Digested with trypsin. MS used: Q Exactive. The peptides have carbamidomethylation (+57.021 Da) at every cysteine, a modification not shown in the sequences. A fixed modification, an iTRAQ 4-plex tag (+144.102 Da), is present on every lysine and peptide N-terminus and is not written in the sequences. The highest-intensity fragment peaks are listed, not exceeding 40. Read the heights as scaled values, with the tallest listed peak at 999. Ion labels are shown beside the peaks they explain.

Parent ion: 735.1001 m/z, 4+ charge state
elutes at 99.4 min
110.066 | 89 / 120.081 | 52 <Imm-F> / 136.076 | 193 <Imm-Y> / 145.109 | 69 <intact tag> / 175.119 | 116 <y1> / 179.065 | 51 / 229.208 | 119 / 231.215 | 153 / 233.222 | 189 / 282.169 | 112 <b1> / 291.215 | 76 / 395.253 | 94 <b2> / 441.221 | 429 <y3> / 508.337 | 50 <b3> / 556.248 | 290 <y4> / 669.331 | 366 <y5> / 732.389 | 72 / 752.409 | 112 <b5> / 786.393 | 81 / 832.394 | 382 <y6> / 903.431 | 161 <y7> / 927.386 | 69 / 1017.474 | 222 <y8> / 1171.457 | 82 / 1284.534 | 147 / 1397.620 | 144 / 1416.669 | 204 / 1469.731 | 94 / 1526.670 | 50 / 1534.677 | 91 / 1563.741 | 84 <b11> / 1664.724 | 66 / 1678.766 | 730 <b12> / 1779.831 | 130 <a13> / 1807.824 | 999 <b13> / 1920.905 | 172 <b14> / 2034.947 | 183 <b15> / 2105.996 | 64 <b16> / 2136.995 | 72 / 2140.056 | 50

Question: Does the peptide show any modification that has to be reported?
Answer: The answer is no.

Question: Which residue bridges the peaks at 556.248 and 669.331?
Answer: The interval measures 113.083 and matches leucine or isoleucine (L/I), residue mass 113.084.

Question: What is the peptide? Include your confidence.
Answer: HILEDYSREEFDELNAYIDHER
Posterior probability: 99%

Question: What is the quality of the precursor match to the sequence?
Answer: Referenced to the computed m/z of 735.0997, the error is +0.5 ppm.

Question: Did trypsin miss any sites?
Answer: Total missed: 1 (after R8).

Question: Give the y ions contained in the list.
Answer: y1, y3, y4, y5, y6, y7 and y8.

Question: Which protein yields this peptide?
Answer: Ribonucleoside-diphosphate reductase (nrdA, A0AB74ELA1), residues 125 to 146 (other genes whose proteins hold it: 1).